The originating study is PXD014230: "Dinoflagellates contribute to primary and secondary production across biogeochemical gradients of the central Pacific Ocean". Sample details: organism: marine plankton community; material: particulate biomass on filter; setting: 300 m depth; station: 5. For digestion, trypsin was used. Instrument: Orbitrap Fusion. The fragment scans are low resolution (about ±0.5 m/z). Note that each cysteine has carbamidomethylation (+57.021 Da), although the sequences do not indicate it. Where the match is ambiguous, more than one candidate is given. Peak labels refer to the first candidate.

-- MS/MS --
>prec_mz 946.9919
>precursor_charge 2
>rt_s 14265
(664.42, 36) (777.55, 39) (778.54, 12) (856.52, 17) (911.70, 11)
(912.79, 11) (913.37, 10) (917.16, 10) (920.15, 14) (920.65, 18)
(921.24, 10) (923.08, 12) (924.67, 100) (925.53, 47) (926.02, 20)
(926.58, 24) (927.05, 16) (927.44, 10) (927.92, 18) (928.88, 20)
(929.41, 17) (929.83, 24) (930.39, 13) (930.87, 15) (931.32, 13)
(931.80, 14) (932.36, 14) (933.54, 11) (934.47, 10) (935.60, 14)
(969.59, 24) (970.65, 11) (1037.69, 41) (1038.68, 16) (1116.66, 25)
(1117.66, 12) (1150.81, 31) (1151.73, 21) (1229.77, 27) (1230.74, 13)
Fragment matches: 664.42 -> y5+ | 777.55 -> y6+ +I | 924.67 -> y7+ +F | 1037.69 -> y8+ +L | 1150.81 -> y9+ +L | 856.52 -> b8+ | 969.59 -> b9+ +L | 1116.66 -> b10+ +F | 1229.77 -> b11+ +I | 778.54 -> y6+ isotope | 925.53 -> y7+ isotope | 970.65 -> b9+ isotope | 1038.68 -> y8+ isotope | 1117.66 -> b10+ isotope | 1151.73 -> y9+ isotope | 1230.74 -> b11+ isotope
Top hit: [Dimethyl]-DAEGQDVLLFIDNIFR (low)